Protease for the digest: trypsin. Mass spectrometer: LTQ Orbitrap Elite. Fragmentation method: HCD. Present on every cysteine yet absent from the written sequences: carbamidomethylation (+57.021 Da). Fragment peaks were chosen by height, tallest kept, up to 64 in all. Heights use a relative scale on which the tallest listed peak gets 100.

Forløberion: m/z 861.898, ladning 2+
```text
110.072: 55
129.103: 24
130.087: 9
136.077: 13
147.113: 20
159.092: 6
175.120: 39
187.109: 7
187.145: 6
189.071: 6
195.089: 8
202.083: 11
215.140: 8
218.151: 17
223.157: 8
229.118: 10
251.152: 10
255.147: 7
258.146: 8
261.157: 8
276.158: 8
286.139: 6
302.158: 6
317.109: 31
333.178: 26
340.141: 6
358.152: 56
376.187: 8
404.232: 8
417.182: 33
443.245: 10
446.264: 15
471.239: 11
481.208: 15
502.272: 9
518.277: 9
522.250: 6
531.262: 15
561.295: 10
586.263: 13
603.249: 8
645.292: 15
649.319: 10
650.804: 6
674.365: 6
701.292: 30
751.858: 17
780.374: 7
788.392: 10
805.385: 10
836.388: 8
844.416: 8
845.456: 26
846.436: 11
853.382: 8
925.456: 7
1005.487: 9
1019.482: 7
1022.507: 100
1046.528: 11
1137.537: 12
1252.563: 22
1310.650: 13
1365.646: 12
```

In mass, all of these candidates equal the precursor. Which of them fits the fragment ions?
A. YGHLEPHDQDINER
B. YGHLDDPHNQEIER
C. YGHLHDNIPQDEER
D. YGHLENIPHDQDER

Answer B: YGHLDDPHNQEIER.

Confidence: 99%
Interpreted peaks:
  110.072 Imm-H
  136.077 Imm-Y
  175.120 y1
  195.089 GH internal
  223.157 HL-CO internal
  229.118 LD internal
  251.152 HL internal
  340.141 b3-H2O
  358.152 b3
  443.245 a4
  471.239 b4
  481.208 HLDD internal
  586.263 b5
  701.292 b6
  751.858 y12++
  780.374 y13++
  788.392 y6
  853.382 precursor-NH3++
  925.456 y7
  1005.487 y8-NH3
  1022.507 y8
  1137.537 y9
  1252.563 y10
  1365.646 y11